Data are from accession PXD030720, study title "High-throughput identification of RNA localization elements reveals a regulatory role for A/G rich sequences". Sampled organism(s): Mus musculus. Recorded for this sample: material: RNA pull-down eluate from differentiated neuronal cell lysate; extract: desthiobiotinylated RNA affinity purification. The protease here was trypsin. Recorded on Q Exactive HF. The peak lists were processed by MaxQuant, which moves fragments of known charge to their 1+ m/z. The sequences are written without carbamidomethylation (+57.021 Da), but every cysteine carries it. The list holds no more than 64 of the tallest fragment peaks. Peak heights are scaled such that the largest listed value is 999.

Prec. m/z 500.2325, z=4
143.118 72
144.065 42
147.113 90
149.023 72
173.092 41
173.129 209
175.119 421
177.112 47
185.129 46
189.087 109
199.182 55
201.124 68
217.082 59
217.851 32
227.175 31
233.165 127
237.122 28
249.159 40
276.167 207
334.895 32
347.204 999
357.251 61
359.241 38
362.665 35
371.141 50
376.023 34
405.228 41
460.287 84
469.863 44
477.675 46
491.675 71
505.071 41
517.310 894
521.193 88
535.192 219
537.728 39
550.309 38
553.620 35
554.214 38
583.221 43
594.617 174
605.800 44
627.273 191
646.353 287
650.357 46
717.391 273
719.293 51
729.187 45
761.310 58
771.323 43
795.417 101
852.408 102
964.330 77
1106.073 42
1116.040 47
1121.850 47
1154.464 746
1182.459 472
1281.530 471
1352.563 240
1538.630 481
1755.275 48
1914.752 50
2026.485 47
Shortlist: {"DTNGENIAESLVAEGLATR, carrying a calcium ion in place of two protons (+37.947 Da) at an undetermined site": "90%"}
Observed mass: 1996.901 Da
Fragment ions: 173.092 is internal AT, 173.129 is internal SL-CO, 175.119 is y1, 185.129 is internal IA, 189.087 is a2, 201.124 is internal SL, 217.082 is b2, 276.167 is y2, 347.204 is y3, 460.287 is y4, 517.310 is y5, 646.353 is y6, 717.391 is y7, 964.330 is b9-H2O, 1154.464 is a11, 1182.459 is b11, 1281.530 is b12, 1352.563 is b13, 1538.630 is b15